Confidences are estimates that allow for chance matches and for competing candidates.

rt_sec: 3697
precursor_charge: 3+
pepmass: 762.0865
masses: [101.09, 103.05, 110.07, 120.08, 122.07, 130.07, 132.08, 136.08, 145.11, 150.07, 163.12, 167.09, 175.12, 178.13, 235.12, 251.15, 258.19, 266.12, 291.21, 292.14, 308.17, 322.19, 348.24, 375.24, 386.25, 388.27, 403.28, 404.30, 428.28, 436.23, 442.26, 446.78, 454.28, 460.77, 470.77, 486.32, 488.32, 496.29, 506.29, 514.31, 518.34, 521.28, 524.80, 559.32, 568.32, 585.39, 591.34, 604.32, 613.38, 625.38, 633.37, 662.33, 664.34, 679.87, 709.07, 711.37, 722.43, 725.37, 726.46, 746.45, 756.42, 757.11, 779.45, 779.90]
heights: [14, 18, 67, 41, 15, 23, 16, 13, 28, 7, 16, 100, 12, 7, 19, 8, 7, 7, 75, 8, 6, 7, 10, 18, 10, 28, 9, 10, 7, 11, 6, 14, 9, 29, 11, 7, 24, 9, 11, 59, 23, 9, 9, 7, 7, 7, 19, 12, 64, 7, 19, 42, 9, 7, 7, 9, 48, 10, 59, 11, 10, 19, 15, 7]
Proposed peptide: (+144.10)-LQQVLH(+57.02)AGSGPC(+57.02)LPHLLSR
Match probability: 75%
Fragment annotation:
175.12 y(1)
375.24 y(3)
488.32 y(4)
625.38 y(5)
722.43 y(6)
779.90 y(14)++
258.19 b(1)
386.25 b(2)
514.31 b(3)
613.38 b(4)
726.46 b(5)
460.77 b(6)++
496.29 b(7)++
524.80 b(8)++
568.32 b(9)++
725.37 b(12)++
559.32 b(9)-H2O++
486.32 a(3)
585.39 a(4)
436.23 int LH(+57.02)AG
110.07 immonium H
145.11 whole tag

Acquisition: This sample is of Homo sapiens origin. Pooled tissue disrupted in liquid nitrogen, lysed in 0.5% SDS/100 mM TEAB, BCA assay; serum pooled and depleted with MARS-14 column; iTRAQ labelling; LC-MS/MS on LTQ Orbitrap. Conditions of this sample: material: brain vessel tissue; groups in itraq mix: control and three intracranial aneurysm subgroups (pooled). Digested with trypsin. Recorded with HCD fragmentation (instrument: LTQ Orbitrap).